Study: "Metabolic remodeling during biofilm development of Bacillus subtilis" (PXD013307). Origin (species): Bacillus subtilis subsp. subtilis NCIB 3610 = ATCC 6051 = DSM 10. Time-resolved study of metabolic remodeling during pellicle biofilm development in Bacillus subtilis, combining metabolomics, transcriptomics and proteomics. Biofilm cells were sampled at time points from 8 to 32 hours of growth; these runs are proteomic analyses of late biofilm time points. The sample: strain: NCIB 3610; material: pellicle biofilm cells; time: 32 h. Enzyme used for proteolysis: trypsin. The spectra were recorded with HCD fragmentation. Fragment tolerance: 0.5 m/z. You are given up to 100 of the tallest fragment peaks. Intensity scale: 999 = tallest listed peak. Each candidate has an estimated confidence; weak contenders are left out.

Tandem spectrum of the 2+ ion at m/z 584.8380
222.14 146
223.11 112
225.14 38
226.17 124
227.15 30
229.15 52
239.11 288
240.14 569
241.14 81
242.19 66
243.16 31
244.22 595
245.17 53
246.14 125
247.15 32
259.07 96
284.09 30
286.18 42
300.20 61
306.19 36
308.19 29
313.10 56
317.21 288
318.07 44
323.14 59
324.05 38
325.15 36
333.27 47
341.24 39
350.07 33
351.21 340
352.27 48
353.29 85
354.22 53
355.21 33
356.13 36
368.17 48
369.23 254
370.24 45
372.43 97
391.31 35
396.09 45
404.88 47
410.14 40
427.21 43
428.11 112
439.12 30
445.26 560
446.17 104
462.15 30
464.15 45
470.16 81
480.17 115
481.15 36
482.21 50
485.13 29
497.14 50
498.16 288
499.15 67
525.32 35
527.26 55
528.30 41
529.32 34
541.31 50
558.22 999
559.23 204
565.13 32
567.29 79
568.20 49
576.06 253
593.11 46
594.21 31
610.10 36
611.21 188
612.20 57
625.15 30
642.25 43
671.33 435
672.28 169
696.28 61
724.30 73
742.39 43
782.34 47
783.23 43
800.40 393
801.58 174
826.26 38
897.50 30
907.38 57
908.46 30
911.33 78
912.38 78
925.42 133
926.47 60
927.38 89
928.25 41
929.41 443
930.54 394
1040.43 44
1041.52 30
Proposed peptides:
1. KLNATNPSVPK	probable, 90%
PTMs: none
Theoretical neutral mass: 1167.6612 Da
Share of listed intensity explained: 14%
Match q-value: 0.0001
From protein: Phage integrase (zpaO, S5DPV4)
Protein positions: 405-415
Measured neutral mass: 1167.661 Da
Order taken from the database: K1-L2, T5-N6, P7-V9, P10-K11
Ion assignments: {"244.22": "y_2", "527.26": "y_5", "742.39": "y_7", "927.38": "y_9", "356.13": "b_3", "427.21": "b_4", "642.25": "b_6", "925.42": "b_9", "226.17": "y_2-H2O", "225.14": "b_2-NH3", "576.06": "precursor-H2O 2+", "926.47": "b_9 13C", "928.25": "y_9 13C"}